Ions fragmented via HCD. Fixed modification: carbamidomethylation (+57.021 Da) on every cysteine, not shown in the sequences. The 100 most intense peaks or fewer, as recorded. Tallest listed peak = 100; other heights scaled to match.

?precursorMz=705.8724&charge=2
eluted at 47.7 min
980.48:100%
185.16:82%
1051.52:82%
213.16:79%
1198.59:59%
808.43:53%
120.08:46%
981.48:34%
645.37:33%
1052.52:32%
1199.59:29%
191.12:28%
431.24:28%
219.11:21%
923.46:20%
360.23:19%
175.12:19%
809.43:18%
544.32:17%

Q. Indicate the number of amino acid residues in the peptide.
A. It has 13 residues.

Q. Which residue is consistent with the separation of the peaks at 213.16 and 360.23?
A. A gap of 147.07 fits phenylalanine (F), residue mass 147.07.

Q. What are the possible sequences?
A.
#1 VLFAGDYTIANAR, near certain

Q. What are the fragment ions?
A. 175.12 y1 | 431.24 y4 | 544.32 y5 | 645.37 y6 | 808.43 y7 | 923.46 y8 | 980.48 y9 | 1051.52 y10 | 1198.59 y11 | 213.16 b2 | 360.23 b3 | 185.16 a2 | 191.12 internal FA-CO | 219.11 internal FA | 120.08 imm F | 809.43 y7+i | 981.48 y9+i | 1052.52 y10+i | 1199.59 y11+i

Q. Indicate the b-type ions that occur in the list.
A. b2 and b3.

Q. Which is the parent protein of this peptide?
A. Protein XRP2 (RP2, O75695), residues 239 to 251.

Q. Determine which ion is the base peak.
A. Identity of m/z 980.48: y9 - the last 9 residues (GDYTIANAR), charge 1+.

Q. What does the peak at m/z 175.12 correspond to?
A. m/z 175.12: y1, the last residue (R), charge 1+.